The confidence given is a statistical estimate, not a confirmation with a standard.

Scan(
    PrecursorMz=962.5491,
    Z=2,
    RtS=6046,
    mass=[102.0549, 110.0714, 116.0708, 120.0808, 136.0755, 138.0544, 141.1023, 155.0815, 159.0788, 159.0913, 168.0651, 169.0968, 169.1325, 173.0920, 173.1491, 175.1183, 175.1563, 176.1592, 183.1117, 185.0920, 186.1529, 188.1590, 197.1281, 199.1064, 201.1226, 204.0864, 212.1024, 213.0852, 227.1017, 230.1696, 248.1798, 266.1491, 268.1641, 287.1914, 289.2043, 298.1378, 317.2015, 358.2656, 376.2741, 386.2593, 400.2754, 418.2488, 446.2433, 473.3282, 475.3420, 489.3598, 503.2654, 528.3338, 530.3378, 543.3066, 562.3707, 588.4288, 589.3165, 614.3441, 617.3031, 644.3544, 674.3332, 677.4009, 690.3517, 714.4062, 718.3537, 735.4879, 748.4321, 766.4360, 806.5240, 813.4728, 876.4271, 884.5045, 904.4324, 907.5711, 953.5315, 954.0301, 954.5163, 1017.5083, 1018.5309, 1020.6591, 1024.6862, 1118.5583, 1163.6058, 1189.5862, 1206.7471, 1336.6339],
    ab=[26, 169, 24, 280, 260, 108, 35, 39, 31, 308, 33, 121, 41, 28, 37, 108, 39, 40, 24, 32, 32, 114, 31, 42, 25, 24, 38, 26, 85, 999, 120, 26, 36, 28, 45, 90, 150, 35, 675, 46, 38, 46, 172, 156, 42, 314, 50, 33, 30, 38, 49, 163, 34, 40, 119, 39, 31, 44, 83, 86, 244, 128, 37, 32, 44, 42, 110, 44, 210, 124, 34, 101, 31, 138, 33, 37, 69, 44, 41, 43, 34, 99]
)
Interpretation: [TMT6plex]-SEGNTWLTAFVLK[TMT6plex]
Posterior probability: 99%
Precursor mass error: -1.8 ppm; Explained intensity: 60%; Backbone bonds with an ion: 12 of 12; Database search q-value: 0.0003; Order not shown by the fragments: none
Ions assigned: tag ion (230.1696), y1 (376.2741), y2 (489.3598), imm. W (159.0913), imm. F (120.0808), b5 (718.3537), b6 (904.4324), b2 (446.2433), y3 (588.4288), b1 (317.2015), b7 (1017.5083), y4 (735.4879), y6 (907.5711), b4 (617.3031), parent-NH3 2+ (954.0301), b3 (503.2654), a2 (418.2488), a1 (289.2043), b8 (1118.5583), y5 (806.5240), b9 (1189.5862), internal TA-H2O (155.0815), y7 (1020.6591), y1-H2O (358.2656), y8 (1206.7471), parent-H2O 2+ (953.5315), internal TA (173.0920), imm. E (102.0549)

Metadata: The material is from Felis catus. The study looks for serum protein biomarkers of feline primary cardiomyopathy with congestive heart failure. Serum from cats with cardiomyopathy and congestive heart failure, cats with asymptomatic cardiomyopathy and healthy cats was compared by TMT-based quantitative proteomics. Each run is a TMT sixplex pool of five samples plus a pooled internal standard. Conditions of this sample: material: serum. Proteins were subjected to digestion with trypsin. Acquired on Q Exactive.